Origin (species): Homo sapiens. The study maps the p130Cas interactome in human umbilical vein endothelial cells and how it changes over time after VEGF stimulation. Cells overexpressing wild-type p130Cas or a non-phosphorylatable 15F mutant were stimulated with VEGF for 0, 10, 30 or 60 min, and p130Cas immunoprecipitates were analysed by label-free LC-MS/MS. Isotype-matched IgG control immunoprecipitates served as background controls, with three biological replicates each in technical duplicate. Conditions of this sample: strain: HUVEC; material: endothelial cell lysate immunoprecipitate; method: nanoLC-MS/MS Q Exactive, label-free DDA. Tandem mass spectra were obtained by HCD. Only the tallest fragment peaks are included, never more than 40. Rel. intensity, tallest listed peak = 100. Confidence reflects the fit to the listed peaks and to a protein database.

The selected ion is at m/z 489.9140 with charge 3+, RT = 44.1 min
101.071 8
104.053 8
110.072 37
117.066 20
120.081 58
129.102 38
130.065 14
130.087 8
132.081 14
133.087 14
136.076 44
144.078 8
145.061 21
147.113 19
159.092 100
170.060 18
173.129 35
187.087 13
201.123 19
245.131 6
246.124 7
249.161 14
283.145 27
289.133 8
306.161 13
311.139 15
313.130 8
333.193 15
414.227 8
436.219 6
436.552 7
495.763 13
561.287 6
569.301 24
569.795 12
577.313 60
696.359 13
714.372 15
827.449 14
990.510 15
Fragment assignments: 147.113: y1 | 333.193: y2 | 577.313: y4 | 714.372: y5 | 827.449: y6 | 414.227: y6^2 | 990.510: y7 | 495.763: y7^2 | 569.301: y8^2 | 145.061: b2 | 129.102: y1-H2O | 130.087: y1-NH3 | 313.130: b3-H2O | 117.066: a2 | 283.145: FY-CO internal | 311.139: FY internal | 110.072: immonium H | 120.081: immonium F | 136.076: immonium Y | 159.092: immonium W
Peptide: GSWFYIHPFWK, 99%
Modified residues: none; Calculated monoisotopic mass: 1466.7135 Da; Mass error: +4.5 ppm; Matched intensity: 70%; Protein match: Inositol 1,4,5-trisphosphate-gated calcium channel ITPR2 (ITPR2, Q14571); Protein positions: 158-168; Protein's organism: Homo sapiens; Measured neutral mass: 1466.720 Da